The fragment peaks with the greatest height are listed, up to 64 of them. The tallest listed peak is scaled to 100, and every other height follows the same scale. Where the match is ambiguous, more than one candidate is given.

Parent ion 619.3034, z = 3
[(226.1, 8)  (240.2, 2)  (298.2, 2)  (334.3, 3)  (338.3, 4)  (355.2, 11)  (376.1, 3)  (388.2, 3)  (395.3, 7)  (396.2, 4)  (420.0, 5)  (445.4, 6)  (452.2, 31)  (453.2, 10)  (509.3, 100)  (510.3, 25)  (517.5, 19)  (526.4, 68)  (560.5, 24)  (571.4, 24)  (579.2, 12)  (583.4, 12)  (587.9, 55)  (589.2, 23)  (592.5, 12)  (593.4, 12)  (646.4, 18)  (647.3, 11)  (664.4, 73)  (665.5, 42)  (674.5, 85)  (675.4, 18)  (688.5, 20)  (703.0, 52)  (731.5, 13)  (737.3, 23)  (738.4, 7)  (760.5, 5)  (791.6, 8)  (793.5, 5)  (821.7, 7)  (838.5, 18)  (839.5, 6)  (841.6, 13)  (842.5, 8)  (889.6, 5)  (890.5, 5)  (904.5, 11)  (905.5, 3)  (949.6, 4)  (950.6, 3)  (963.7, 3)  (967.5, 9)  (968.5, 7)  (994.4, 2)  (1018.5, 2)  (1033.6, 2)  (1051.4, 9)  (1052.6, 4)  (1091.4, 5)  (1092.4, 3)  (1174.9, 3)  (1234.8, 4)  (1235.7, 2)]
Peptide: HPSITGAPQETDIGGGYR
Est. probability: 99%
Molecular formula: C79H122N24O28
Matched intensity: 63%
Residues whose order the peaks leave open: H1-A7, P8-Q9
Identified fragments:
| m/z | ion |
|---|---|
| 338.3 | y2 |
| 395.3 | y3 |
| 445.4 | b9^2 |
| 452.2 | y4 |
| 453.2 | y4 isotope |
| 509.3 | y5 |
| 510.3 | y5 isotope |
| 560.5 | b11^2 |
| 587.9 | y11-H2O^2 |
| 646.4 | b7-H2O |
| 664.4 | b7 |
| 665.5 | b7 isotope |
| 674.5 | b13^2 |
| 703.0 | b14^2 |
| 731.5 | b15^2 |
| 737.3 | y7 |
| 738.4 | y7 isotope |
| 838.5 | y8 |
| 839.5 | y8 isotope |
| 841.6 | b17^2 |
| 889.6 | b9 |
| 967.5 | y9 |
| 1018.5 | b10 |
| 1234.8 | b12 |
| 1235.7 | b12 isotope |

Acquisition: Species: Arabidopsis thaliana. Proteins were digested with trypsin. MS instrument: LTQ Orbitrap Velos. Fragment m/z values are accurate only to about 0.5.